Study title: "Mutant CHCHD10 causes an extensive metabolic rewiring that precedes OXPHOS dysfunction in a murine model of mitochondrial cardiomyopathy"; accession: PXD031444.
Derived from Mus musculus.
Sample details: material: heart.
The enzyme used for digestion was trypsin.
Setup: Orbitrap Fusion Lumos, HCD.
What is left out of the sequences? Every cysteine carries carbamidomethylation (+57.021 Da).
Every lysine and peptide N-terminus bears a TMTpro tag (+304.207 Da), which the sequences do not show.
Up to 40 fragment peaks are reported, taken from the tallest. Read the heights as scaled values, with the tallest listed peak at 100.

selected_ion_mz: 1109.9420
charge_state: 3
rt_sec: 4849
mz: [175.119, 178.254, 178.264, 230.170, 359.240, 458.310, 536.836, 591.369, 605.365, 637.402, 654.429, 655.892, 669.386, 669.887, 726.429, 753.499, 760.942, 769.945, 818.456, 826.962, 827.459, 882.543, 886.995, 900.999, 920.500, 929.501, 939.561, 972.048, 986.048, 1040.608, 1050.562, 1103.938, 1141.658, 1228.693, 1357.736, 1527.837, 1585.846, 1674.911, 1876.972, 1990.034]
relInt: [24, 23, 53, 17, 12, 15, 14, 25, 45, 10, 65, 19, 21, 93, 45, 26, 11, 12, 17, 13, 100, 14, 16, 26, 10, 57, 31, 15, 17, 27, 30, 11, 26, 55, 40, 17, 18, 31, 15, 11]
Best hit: KTFSHELSDFGLESTTGEVPVVAIR
Confidence in the match: very high, 99%
Next best: -
Modified residues: only the fixed ones
Molecular formula: C137[13C]14H241N33[15N]4O46
Calculated mass: 3326.8008 Da
Explained intensity: 81%
Bonds covered: 19 of 24
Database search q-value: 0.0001
Taxon: Mus musculus
Precursor neutral mass: 3326.804 Da
Residues the ladder does not order: K1-S4, P20-V21, A23-I24
Labelled peaks: y(1) 175.119, y(3) 359.240, y(4) 458.310, b(4)²⁺ 536.836, b(5)²⁺ 605.365, y(6)-NH3 637.402, y(6) 654.429, b(6)²⁺ 669.887, b(7)²⁺ 726.429, y(7) 753.499, b(8)-H2O²⁺ 760.942, b(8)²⁺ 769.945, b(9)-H2O²⁺ 818.456, b(9)²⁺ 827.459, y(8) 882.543, b(10)²⁺ 900.999, b(11)-H2O²⁺ 920.500, b(11)²⁺ 929.501, y(9) 939.561, b(12)²⁺ 986.048, y(10) 1040.608, b(13)²⁺ 1050.562, precursor-H2O³⁺ 1103.938, y(11) 1141.658, y(12) 1228.693, y(13) 1357.736, y(15) 1527.837, y(16) 1674.911, y(18) 1876.972, y(19) 1990.034